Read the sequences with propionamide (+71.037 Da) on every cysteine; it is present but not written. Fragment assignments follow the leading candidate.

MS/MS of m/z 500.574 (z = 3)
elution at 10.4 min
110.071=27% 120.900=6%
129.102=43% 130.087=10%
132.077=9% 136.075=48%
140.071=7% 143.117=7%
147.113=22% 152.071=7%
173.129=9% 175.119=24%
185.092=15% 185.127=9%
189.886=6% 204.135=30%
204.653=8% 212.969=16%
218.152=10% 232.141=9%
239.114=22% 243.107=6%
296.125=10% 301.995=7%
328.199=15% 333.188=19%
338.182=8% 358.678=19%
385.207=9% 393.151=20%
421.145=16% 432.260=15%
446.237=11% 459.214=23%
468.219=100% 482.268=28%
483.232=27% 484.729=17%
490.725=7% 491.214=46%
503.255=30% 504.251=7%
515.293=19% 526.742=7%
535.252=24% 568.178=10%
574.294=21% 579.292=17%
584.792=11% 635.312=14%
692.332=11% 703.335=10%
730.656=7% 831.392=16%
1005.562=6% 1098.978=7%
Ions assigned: 175.119 is y1; 446.237 is y4; 503.255 is y5; 574.294 is y6; 703.335 is y7; 831.392 is y8; 484.729 is y9^2; 535.252 is y10^2; 584.792 is y11^2; 635.312 is y12^2; 526.742 is y10-NH3^2; 490.725 is b9-NH3^2; 338.182 is VTH internal; 110.071 is H immonium
Possible sequences:
1) ETTVTHQEAGSSPR - secure
Molecular formula: C60H98N20O25; Theoretical neutral mass: 1498.7012 Da; Bonds covered: 10 of 13; Protein: HCLS1-associated protein X-1 (HAX1, Q2KIE2); Residues: 237-250; Neutral mass: 1498.700 Da; Order not fixed by the main ion series: E1-T2, S11-P13

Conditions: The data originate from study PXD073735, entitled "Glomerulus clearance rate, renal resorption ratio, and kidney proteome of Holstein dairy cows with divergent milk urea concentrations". In terms of species, the sample is from Bos taurus. Experimental condition: strain: German Holstein; material: kidney cortex and medulla; medium: total mixed ration, 15% crude protein. The protein sample was treated with trypsin for digestion. Mass spectrometer: Q Exactive HF.